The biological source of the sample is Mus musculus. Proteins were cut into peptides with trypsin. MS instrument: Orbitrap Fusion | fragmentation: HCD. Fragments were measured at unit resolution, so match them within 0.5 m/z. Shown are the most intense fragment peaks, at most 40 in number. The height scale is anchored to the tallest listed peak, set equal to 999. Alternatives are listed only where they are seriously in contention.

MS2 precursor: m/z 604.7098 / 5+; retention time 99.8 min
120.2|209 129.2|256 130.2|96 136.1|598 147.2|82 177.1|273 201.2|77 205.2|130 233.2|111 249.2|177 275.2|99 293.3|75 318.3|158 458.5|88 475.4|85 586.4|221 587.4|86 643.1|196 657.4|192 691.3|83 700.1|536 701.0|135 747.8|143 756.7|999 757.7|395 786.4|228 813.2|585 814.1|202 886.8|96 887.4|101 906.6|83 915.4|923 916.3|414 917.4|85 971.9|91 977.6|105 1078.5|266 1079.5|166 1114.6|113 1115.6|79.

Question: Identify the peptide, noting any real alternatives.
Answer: GRQEDAEEYLGFILNGLHEEMLSLKK
Est. probability: 0.99

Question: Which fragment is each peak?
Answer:
* 147.2 = y1+
* 275.2 = y2+
* 475.4 = y4+
* 977.6 = y8+
* 1114.6 = y9+
* 643.1 = y11++
* 700.1 = y12++
* 756.7 = y13++
* 813.2 = y14++
* 886.8 = y15++
* 971.9 = y17++
* 586.4 = b5+
* 657.4 = b6+
* 786.4 = b7+
* 915.4 = b8+
* 458.5 = b8++
* 1078.5 = b9+
* 129.2 = y1-H2O+
* 120.2 = F immonium
* 136.1 = Y immonium
* 587.4 = b5+ iso1
* 916.3 = b8+ iso1
* 1079.5 = b9+ iso1
* 1115.6 = y9+ iso1

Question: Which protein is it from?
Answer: Ubiquitin carboxyl-terminal hydrolase 10 (Usp10, P52479), residues 513 to 538.

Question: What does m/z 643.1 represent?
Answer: At m/z 643.1: y11++, corresponding to the last 11 residues (GLHEEMLSLKK), charge 2+.

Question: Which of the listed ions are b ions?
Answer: b5, b6, b7, b8 and b9.